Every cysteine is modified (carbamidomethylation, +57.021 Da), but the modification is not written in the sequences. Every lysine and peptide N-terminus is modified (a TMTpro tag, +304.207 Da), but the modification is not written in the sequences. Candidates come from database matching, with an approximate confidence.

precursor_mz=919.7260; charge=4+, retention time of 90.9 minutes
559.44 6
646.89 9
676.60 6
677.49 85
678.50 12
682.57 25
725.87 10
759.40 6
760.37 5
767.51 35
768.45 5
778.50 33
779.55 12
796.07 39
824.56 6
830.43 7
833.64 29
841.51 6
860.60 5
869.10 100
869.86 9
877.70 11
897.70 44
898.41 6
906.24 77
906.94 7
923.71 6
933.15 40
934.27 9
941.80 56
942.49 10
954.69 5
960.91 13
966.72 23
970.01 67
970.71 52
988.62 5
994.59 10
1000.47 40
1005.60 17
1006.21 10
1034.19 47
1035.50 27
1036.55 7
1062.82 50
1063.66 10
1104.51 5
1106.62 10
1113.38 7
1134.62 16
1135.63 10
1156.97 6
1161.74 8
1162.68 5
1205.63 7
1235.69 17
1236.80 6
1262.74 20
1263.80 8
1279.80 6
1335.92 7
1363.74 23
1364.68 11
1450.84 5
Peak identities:
mz,ion
677.49,y3
678.50,y3 13C
778.50,y4
779.55,y4 13C
877.70,y5
897.70,b16++
906.24,y13++
941.80,y14++
970.01,y15++
988.62,y6-NH3
1005.60,y6 or y16++
1034.19,y17++
1062.82,y18++
1113.38,y19++
1156.97,y20++
1279.80,b23++
Proposed peptide: TSDEWIAEGASTGGAGAPYDFAVIQVTPEK 0.99
Calculated mass: 3674.8601 Da | Precursor error: +4.0 ppm | Share of listed intensity explained: 42% | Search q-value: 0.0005 | Organism: Streptomyces venezuelae | Measured neutral mass: 3674.875 Da | Stretches of unproven order: T1-A10, G14-A15, P18-V23, I24-Q25, P28-K30

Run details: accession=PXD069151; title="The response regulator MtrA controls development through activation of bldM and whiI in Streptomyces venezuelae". Sample origin: Streptomyces venezuelae. Sample details: strain: NRRL B-65442; material: mycelium from agar colonies; time: 5 days; mixed channels: wild type and mtrA deletion, each on MYM agar and R2YE agar; genome: NZ_CP018074.1. Proteolysis: trypsin. Acquisition details: instrument Orbitrap Eclipse, fragmentation CID. Low-resolution MS/MS; allow 0.5 m/z on fragment masses.